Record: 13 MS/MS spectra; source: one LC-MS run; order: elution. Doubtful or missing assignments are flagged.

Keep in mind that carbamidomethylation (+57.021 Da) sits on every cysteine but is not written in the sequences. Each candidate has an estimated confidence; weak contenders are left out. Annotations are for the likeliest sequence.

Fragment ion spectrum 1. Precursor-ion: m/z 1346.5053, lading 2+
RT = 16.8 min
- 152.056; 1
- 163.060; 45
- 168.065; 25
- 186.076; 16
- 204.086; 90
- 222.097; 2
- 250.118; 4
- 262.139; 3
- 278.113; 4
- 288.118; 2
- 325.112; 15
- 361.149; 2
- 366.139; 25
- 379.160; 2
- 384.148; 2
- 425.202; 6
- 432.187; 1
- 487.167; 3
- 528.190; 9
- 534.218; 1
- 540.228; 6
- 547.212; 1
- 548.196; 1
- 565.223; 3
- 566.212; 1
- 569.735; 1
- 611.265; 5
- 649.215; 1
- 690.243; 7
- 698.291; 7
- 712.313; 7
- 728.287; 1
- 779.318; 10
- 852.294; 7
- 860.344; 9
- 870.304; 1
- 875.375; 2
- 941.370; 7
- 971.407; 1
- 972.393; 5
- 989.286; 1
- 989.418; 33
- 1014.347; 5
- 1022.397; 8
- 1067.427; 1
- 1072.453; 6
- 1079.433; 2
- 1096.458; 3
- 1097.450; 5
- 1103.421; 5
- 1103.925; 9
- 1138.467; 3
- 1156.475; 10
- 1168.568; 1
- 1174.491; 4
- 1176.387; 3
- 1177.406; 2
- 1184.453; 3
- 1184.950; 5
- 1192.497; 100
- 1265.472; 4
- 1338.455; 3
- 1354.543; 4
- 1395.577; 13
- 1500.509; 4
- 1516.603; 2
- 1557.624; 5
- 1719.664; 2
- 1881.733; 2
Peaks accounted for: y2 +DK 262.14, y3 +Y 425.20, y4 +D 540.23, y5 +A 611.27, y6 +T 712.31, y7 +Y 875.38, b2 +NY 278.11, b3 +T 379.16, b5 +AD 565.22, b6 +Y 728.29, b3-H2O 361.15, b4-H2O 432.19, b5-H2O 547.21, b5-NH3 548.20, a2 250.12, HexNAc-2H2O oxonium 168.07, HexNAc-H2O oxonium 186.08, HexNAc oxonium 204.09, HexHexNAc oxonium 366.14, Hex2HexNAc oxonium 528.19, Y2++ 698.29, Y3++ 779.32, Y4++ 860.34, Y5++ 941.37, Y0 989.42, Y1 1192.50, Y2 1395.58, Y3 1557.62, Y5 1881.73, internal TAD 288.12
Peptide: N(HexNAc2Hex8)YTADYDK (0.90)

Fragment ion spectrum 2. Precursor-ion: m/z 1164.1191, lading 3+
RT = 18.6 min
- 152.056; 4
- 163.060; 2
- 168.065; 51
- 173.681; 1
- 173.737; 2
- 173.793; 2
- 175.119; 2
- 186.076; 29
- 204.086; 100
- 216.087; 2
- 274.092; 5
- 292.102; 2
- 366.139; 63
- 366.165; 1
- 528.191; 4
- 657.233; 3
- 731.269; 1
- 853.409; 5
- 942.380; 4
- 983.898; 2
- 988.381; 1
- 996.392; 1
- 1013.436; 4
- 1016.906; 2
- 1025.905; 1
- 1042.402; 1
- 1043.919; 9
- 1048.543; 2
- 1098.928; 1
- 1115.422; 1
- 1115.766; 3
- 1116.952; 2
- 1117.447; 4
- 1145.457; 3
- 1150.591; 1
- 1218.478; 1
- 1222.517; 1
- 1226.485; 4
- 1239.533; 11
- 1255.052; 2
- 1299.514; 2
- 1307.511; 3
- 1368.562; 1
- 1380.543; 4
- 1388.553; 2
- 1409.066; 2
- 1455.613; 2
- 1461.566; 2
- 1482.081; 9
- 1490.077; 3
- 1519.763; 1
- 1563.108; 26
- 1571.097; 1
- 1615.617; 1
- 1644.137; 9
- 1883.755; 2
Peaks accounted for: y1 +R 175.12, y7 853.41, y8 +C 1013.44, y10 +PE 1239.53, y11 +E 1368.56, y12 +S 1455.61, y10-NH3 1222.52, HexNAc-2H2O oxonium 168.07, HexNAc-H2O oxonium 186.08, HexNAc oxonium 204.09, HexHexNAc oxonium 366.14, Hex2HexNAc oxonium 528.19, Y0++ 942.38, Y1++ 1043.92, Y1+Fuc++ 1116.95, Y2++ 1145.46, Y2+Fuc++ 1218.48, Y3++ 1226.49, Y4++ 1307.51, Y5++ 1388.55, Y0 1883.76, Y1+Fuc++ 13C 1117.45
Peptide: GPNCSEPECPGNCHLR, glycosylated (about 1607 Da of glycan, composition uncertain) (0.90)

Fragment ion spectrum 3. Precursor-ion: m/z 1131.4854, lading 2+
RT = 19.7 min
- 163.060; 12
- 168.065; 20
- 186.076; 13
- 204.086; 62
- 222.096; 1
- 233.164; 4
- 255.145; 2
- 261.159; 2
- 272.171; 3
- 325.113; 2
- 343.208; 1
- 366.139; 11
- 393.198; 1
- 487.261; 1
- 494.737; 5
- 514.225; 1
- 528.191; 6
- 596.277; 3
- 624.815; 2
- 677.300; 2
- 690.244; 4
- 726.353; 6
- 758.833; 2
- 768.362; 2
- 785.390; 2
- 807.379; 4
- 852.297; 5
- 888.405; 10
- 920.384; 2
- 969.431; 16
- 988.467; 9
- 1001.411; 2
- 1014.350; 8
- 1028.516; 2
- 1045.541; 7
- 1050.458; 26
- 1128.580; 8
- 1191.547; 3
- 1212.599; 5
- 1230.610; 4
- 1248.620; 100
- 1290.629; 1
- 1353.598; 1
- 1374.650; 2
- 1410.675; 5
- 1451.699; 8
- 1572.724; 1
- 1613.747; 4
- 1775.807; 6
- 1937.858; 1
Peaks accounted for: y2 +PR 272.17, y3 +A 343.21, y5 +GS 487.26, y8 +PSN 785.39, y8++ 393.20, b2 +FL 261.16, y2-NH3 255.15, y8-NH3 768.36, a2 233.16, HexNAc-2H2O oxonium 168.07, HexNAc-H2O oxonium 186.08, HexNAc oxonium 204.09, HexHexNAc oxonium 366.14, Hex2HexNAc oxonium 528.19, Y1++ 624.82, Y2++ 726.35, Y3++ 807.38, Y4++ 888.41, Y5++ 969.43, Y0 1045.54, Y1 1248.62, Y2 1451.70, Y3 1613.75, Y4 1775.81, Y5 1937.86, internal PSNGSA 514.23
Peptide: FLPSN(HexNAc2Hex5)GSAPR (0.90)

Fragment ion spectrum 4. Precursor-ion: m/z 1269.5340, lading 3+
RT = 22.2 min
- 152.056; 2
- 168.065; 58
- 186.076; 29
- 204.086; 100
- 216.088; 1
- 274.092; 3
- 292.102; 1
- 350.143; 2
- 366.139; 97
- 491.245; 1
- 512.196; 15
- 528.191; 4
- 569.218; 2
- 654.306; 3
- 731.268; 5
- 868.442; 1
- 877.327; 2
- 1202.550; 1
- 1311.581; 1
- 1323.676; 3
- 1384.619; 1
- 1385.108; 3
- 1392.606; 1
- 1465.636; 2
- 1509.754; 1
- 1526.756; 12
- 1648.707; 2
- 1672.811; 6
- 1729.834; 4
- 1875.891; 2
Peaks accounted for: y4 491.25, y5 +Y 654.31, y7 +TL 868.44, HexNAc-2H2O oxonium 168.07, HexNAc-H2O oxonium 186.08, HexNAc oxonium 204.09, HexHexNAc oxonium 366.14, HexHexNAcFuc oxonium 512.20, Hex2HexNAc oxonium 528.19, Y0 1323.68, Y1 1526.76, Y1+Fuc 1672.81, Y2 1729.83, Y2+Fuc 1875.89
Peptide: IVNETLYENTK, glycosylated (about 2483 Da of glycan, composition uncertain) (0.90)

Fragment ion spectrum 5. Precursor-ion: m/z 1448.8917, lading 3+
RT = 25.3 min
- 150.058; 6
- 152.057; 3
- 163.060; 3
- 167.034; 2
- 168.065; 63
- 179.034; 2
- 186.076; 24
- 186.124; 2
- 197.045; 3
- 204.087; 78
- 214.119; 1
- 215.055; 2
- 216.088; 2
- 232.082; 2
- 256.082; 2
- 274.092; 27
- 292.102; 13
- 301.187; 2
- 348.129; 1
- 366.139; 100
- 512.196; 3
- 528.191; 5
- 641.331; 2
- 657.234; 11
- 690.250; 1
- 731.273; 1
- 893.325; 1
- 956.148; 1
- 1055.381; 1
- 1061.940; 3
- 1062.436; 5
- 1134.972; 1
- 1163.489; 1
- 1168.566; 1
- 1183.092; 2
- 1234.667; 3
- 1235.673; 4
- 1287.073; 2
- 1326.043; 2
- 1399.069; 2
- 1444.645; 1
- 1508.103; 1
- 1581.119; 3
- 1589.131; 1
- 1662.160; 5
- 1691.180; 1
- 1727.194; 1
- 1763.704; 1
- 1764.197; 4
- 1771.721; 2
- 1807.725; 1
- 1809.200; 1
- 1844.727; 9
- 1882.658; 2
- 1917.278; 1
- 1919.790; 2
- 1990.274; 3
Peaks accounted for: no ion series assigned
Peptide: none found

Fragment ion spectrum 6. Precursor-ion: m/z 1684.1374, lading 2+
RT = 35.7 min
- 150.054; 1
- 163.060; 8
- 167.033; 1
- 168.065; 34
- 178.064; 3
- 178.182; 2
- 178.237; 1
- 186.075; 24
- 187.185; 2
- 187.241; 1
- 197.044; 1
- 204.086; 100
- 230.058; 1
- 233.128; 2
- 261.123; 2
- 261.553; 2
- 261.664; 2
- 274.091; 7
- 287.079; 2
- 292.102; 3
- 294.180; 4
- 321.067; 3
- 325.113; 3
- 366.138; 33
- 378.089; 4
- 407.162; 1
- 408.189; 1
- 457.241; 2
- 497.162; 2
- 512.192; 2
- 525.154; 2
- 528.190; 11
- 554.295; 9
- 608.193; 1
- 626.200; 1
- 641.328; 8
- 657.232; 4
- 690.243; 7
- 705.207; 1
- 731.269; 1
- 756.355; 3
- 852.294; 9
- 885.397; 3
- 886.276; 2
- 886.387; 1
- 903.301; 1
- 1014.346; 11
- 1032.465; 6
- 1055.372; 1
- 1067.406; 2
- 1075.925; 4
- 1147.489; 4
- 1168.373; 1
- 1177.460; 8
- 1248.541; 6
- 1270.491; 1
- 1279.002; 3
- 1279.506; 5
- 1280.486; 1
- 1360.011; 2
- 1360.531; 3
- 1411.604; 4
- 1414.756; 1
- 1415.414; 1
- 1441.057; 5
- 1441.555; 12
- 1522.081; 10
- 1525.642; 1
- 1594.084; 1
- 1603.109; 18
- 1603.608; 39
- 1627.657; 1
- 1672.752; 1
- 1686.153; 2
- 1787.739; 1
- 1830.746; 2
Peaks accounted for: y2 +FK 294.18, y3 +Y 457.24, y4 +P 554.30, y5 +S 641.33, y6 +D 756.36, y7 +E 885.40, y8 +F 1032.47, y9 +D 1147.49, y10 +T 1248.54, y11 +Y 1411.60, y12 +N 1525.64, b2 +CC 321.07, b3 +G 378.09, b4 +F 525.15, b5 +T 626.20, b7 +NY 903.30, b5-H2O 608.19, b7-NH3 886.28, a4 497.16, HexNAc-2H2O oxonium 168.07, HexNAc-H2O oxonium 186.08, HexNAc oxonium 204.09, HexHexNAc oxonium 366.14, Hex2HexNAc oxonium 528.19, Y0++ 1075.93, Y1++ 1177.46, Y2++ 1279.00, Y4++ 1441.06, Y5++ 1522.08, internal PY-CO 233.13, internal PY 261.12, internal PYF 408.19, Y2++ 13C 1279.51, Y4++ 13C 1441.56
Peptide: CCGFTNYTDFEDSPYFK, glycosylated (about 1216 Da of glycan, composition uncertain) (0.90)

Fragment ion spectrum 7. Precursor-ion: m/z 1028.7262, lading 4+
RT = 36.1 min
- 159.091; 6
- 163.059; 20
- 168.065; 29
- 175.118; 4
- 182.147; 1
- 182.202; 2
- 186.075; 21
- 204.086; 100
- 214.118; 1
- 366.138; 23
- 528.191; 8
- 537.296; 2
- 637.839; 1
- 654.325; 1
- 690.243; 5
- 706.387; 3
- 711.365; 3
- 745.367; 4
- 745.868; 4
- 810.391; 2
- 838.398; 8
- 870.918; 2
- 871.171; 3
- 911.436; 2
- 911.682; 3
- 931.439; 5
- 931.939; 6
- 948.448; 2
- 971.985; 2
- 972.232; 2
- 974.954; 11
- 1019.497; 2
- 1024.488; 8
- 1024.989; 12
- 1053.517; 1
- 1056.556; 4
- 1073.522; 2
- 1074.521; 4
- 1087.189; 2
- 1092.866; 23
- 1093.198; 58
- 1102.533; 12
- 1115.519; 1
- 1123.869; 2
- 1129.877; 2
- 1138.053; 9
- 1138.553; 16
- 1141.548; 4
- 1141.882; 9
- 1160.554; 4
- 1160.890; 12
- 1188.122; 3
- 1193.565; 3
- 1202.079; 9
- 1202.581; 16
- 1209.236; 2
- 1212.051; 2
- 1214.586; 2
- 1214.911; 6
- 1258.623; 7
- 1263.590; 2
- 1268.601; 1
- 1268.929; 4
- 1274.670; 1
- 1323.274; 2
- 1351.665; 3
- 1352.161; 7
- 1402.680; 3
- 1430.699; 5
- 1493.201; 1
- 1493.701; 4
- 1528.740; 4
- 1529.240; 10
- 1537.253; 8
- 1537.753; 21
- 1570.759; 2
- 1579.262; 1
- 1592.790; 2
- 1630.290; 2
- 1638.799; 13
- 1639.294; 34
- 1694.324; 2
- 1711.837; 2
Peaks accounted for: y1 +R 175.12, y6 706.39, y9++ +PNR 537.30, y13++ 745.37, y15++ +GE 838.40, y16++ +W 931.44, y17++ +S 974.95, y18++ +V 1024.49, y20++ +GV 1102.53, y21++ +A 1138.05, y22++ +Q 1202.08, y23++ +L 1258.62, y24++ +W 1351.67, y26++ +GT 1430.70, b2 +VN 214.12, y9-NH3 1056.56, y22-NH3++ 1193.57, b6-NH3 654.33, HexNAc-2H2O oxonium 168.07, HexNAc-H2O oxonium 186.08, HexNAc oxonium 204.09, HexHexNAc oxonium 366.14, Hex2HexNAc oxonium 528.19, Y1+++ 1092.87, Y1+Fuc+++ 1141.55, Y2+++ 1160.55, Y2+Fuc+++ 1209.24, Y4+++ 1268.60, Y0++ 1537.25, Y1++ 1638.80, imm. W 159.09, y13++ 13C 745.87, y16++ 13C 931.94, y18++ 13C 1024.99, Y1+++ 13C 1093.20, y21++ 13C 1138.55, Y1+Fuc+++ 13C 1141.88, Y2+++ 13C 1160.89, y22++ 13C 1202.58, Y4+++ 13C 1268.93, y24++ 13C 1352.16, Y0++ 13C 1537.75, Y1++ 13C 1639.29
Peptide: VN(HexNAc2Hex3Fuc1)GTWLQAGVVSWGEGCAQPNRPGIYTR (0.90)

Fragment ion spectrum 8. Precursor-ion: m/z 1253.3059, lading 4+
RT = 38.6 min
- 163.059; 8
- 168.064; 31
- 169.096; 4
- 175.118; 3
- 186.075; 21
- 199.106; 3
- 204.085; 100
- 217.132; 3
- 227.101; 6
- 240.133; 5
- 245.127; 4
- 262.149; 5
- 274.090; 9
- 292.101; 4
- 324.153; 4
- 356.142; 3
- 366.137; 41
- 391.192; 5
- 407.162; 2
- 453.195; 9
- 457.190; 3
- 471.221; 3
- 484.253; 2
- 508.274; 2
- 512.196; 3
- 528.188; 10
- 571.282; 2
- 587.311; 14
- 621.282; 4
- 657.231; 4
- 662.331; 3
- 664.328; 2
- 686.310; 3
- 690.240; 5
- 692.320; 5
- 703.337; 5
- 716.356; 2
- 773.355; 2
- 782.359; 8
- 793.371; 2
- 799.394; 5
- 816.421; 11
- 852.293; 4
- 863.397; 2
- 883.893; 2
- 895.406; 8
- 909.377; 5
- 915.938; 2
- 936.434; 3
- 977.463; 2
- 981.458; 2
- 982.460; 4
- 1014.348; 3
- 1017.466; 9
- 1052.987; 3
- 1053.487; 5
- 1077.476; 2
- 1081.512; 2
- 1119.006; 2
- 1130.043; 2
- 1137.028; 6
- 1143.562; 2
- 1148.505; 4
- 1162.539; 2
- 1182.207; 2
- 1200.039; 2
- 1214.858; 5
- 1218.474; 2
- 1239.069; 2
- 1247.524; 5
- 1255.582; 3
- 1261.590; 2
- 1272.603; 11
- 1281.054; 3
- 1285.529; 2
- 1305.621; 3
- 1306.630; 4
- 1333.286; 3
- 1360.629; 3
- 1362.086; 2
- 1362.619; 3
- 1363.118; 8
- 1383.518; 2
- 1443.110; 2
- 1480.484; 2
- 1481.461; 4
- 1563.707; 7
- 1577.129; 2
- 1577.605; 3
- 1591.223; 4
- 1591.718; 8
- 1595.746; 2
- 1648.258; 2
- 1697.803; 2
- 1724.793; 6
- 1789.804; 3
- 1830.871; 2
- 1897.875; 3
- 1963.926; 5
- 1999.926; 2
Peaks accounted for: no ion series assigned
Peptide: no confident match

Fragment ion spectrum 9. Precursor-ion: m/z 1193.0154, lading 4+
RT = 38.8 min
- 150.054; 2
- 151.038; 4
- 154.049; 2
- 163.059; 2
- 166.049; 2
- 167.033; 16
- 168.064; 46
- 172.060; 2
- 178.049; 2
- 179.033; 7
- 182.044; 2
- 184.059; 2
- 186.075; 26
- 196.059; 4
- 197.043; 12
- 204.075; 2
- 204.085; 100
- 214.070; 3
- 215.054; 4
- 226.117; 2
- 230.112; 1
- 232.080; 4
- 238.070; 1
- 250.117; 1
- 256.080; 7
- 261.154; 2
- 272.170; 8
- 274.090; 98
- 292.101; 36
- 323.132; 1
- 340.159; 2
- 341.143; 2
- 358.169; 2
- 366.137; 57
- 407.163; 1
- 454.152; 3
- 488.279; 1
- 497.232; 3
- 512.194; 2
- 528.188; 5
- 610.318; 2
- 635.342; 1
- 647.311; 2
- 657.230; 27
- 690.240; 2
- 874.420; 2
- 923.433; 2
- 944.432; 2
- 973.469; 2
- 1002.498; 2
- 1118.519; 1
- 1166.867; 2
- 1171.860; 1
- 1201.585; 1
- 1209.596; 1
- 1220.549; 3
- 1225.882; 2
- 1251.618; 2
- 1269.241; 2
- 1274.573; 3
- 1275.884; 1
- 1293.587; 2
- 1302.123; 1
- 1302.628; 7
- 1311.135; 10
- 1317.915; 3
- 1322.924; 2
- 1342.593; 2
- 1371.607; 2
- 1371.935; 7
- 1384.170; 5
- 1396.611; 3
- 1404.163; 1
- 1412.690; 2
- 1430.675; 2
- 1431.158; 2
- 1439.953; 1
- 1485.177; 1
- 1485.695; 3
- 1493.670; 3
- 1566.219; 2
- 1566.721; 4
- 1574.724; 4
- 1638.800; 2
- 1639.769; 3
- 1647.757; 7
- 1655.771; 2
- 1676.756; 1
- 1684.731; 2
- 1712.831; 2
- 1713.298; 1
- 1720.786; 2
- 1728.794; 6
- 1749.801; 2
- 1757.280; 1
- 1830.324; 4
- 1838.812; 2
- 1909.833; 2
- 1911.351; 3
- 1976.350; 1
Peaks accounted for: y2 +NK 261.15, y4 +NL 488.28, y5 +F 635.34, y8 +THE 1002.50, b2 +QT 230.11, b3 +Q 358.17, b3-H2O 340.16, b3-NH3 341.14, b5-NH3 497.23, b6-NH3 610.32, HexNAc-2H2O oxonium 168.06, HexNAc-H2O oxonium 186.08, HexNAc oxonium 204.09, NeuAc-H2O oxonium 274.09, NeuAc oxonium 292.10, HexHexNAc oxonium 366.14, HexHexNAcFuc oxonium 512.19, Hex2HexNAc oxonium 528.19, HexHexNAcNeuAc oxonium 657.23, Y1+++ 874.42, Y0++ 1209.60, Y1++ 1311.14, Y1+Fuc++ 1384.17, Y2+Fuc++ 1485.70, Y4++ 1574.72
Peptide: QTQVGIVQYGEN(HexNAc4Hex5Fuc1NeuAc2)VTHEFNLNK (0.90)

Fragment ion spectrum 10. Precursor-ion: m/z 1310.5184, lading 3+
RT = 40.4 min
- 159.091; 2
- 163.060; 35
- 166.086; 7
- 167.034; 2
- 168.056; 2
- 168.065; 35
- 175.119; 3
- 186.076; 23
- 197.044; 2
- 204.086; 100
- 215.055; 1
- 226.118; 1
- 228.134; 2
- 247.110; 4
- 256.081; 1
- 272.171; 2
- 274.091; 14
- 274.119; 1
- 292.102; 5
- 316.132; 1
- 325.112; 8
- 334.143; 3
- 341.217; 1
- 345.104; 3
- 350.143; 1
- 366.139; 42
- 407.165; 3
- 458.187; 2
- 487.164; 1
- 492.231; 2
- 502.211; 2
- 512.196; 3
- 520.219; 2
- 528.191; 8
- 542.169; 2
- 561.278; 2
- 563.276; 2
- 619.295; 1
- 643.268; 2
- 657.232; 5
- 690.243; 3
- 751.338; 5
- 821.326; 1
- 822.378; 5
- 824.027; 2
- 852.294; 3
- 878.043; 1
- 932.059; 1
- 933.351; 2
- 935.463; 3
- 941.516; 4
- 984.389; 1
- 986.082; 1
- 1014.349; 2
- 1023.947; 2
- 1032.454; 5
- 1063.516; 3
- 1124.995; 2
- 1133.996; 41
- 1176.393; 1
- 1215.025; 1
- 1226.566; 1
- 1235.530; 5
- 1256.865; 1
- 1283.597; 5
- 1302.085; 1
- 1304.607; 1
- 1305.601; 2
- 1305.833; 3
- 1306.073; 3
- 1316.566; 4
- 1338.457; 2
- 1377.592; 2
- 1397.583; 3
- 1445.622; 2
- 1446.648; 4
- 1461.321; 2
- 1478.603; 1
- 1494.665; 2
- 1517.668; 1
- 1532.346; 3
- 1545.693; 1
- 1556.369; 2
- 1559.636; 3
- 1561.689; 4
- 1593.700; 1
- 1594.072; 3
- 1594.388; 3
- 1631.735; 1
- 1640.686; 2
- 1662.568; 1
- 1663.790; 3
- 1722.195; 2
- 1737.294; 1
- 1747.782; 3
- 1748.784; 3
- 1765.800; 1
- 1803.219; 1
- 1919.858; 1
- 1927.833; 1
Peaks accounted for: y1 +R 175.12, y6 619.30, b2 +VM(ox) 247.11, b3 +S 334.14, b4 +W 520.22, b6 +WD 821.33, b7 +Y 984.39, b11 1445.62, y11-NH3 1226.57, b3-H2O 316.13, b4-H2O 502.21, HexNAc-2H2O oxonium 168.07, HexNAc-H2O oxonium 186.08, HexNAc oxonium 204.09, HexHexNAc oxonium 366.14, Hex2HexNAc oxonium 528.19, Y2+++ 824.03, Y3+++ 878.04, Y4+++ 932.06, Y5+++ 986.08, Y0++ 1032.45, Y1++ 1134.00, Y2++ 1235.53, Y3++ 1316.57, Y4++ 1397.58, Y5++ 1478.60, internal SW 274.12, imm. W 159.09
Peptide: VM(ox)SWWDYGYQIAGMANR carrying about 1865 Da of N-glycan of unsettled composition, taking the precursor as the M+1 isotope peak (0.90)

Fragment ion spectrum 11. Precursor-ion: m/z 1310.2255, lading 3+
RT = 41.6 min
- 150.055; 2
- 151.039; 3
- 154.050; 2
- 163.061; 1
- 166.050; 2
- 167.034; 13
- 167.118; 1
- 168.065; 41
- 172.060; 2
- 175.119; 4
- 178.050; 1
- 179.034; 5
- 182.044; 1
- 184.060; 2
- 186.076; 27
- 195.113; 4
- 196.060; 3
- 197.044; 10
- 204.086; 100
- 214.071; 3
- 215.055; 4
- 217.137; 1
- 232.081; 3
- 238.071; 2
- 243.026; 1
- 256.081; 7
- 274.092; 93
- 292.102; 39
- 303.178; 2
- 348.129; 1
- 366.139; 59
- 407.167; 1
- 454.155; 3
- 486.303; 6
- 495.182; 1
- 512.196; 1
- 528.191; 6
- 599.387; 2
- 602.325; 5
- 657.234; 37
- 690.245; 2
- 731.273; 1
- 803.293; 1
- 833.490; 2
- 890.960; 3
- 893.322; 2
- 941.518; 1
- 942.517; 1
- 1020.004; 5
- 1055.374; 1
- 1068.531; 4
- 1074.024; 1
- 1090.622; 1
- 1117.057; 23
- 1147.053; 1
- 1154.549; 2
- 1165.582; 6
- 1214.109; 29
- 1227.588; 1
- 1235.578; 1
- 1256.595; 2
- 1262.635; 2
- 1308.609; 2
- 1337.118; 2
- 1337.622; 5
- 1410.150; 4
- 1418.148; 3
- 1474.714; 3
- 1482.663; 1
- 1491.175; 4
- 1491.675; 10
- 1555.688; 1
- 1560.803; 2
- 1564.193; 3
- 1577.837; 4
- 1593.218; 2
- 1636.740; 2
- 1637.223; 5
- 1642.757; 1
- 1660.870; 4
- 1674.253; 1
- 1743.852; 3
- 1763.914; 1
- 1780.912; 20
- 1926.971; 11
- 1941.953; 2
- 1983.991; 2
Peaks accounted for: y1 +R 175.12, y4 +PTL 486.30, y5 +L 599.39, y7 +SF 833.49, y10 +GSL 1090.62, a2 217.14, HexNAc-2H2O oxonium 168.07, HexNAc-H2O oxonium 186.08, HexNAc oxonium 204.09, NeuAc-H2O oxonium 274.09, NeuAc oxonium 292.10, HexHexNAc oxonium 366.14, HexHexNAcFuc oxonium 512.20, Hex2HexNAc oxonium 528.19, HexHexNAcNeuAc oxonium 657.23, Y1++ 890.96, Y4++ 1154.55, Y5++ 1235.58, Y0 1577.84, Y1 1780.91, Y1+Fuc 1926.97, Y2 1983.99
Peptide: MIEN(HexNAc4Hex5Fuc1NeuAc2)GSLSFLPTLR (0.90)

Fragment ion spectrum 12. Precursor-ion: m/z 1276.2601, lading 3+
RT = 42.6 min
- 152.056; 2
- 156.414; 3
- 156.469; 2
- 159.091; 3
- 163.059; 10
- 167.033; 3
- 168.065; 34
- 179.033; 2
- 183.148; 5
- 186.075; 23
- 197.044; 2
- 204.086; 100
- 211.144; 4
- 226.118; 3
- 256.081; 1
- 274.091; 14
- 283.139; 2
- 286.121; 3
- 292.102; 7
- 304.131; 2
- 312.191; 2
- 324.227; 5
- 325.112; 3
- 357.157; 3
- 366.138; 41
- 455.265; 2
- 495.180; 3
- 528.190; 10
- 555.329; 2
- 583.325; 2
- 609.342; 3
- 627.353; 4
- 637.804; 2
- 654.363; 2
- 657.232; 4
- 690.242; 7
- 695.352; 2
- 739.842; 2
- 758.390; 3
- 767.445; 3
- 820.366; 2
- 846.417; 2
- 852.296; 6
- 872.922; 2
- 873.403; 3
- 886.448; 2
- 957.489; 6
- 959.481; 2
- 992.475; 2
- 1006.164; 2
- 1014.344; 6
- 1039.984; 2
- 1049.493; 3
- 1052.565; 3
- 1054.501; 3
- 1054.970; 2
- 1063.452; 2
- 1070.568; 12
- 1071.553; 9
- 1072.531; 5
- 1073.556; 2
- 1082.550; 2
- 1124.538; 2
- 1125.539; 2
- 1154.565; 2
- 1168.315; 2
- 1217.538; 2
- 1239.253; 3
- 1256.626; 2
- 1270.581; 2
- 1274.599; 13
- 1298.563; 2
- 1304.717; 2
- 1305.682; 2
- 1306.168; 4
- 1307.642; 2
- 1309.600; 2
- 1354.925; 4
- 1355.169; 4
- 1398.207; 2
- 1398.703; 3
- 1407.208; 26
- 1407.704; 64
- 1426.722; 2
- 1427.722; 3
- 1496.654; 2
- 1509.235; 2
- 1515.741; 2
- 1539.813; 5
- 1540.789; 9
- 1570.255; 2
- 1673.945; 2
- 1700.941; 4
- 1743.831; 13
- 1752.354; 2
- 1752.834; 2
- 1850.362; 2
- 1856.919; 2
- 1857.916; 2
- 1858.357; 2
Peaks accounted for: y8 846.42, y19++ 992.48, b3 +MAT 304.13, b6 +PLL 627.35, b7 +M 758.39, b8 +Q 886.45, b9 +A 957.49, b10 +L 1070.57, b14 1426.72, b15 +L 1539.81, y10-NH3 1054.50, b3-H2O 286.12, b6-H2O 609.34, b10-H2O 1052.57, HexNAc-2H2O oxonium 168.07, HexNAc-H2O oxonium 186.08, HexNAc oxonium 204.09, HexHexNAc oxonium 366.14, Hex2HexNAc oxonium 528.19, Y2+++ 1006.16, Y0++ 1305.68, Y1++ 1407.21, internal PL-CO 183.15, internal PL 211.14, internal PQ 226.12, internal PQG 283.14, internal TPL 312.19, internal PLL 324.23, internal PMQ 357.16, internal PLLM 455.27, internal PLLMQ 583.33, internal PLLMQA 654.36, Y1++ 13C 1407.70, b14 13C 1427.72
Peptide: MATPLLMQALPMGALPQGPMQNATK plus an N-glycan near 1216 Da; its composition is open (0.90)

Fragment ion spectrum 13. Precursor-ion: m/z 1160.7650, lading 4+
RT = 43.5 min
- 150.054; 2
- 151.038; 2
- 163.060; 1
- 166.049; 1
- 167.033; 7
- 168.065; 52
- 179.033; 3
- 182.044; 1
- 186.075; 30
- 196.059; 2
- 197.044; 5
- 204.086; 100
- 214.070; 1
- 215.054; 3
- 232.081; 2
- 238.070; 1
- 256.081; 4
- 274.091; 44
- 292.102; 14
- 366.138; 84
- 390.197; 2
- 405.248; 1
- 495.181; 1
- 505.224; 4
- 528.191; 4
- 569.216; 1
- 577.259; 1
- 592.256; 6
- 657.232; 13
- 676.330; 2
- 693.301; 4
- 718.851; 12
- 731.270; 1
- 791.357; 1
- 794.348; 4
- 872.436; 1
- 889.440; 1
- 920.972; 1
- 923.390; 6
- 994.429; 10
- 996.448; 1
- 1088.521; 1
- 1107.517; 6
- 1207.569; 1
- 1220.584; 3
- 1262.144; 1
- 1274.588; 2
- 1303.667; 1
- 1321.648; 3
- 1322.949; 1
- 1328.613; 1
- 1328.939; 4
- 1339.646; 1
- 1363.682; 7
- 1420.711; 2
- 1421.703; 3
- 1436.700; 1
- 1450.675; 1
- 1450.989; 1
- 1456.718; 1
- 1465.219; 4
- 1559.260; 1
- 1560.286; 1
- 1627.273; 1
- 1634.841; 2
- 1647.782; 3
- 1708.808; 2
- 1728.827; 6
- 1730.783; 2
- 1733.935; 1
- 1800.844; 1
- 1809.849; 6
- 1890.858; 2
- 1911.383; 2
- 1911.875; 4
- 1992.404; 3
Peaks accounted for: y3 +NEK 390.20, y4 +D 505.22, y5 +S 592.26, y6 +T 693.30, y7 +T 794.35, y8 +E 923.39, y9 +A 994.43, y10 +L 1107.52, y11 +I 1220.58, y12 +T 1321.65, y13 +V 1420.71, y15 +TI 1634.84, b5 577.26, b6 +V 676.33, b8 +NV 889.44, HexNAc-2H2O oxonium 168.07, HexNAc-H2O oxonium 186.08, HexNAc oxonium 204.09, NeuAc-H2O oxonium 274.09, NeuAc oxonium 292.10, HexHexNAc oxonium 366.14, Hex2HexNAc oxonium 528.19, HexHexNAcNeuAc oxonium 657.23, Y0++ 1262.14, Y1++ 1363.68, Y2++ 1465.22, Y4++ 1627.27, y13 13C 1421.70
Peptide: ADDKFVNVTIVTILAETTSDNEK carrying about 2117 Da of N-glycan of unsettled composition (0.90)

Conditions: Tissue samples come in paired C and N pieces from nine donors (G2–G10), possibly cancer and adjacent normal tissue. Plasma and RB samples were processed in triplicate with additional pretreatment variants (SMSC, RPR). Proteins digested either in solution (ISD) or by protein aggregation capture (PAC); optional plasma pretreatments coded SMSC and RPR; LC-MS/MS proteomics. enzyme=trypsin. Note that fragmentation was by HCD.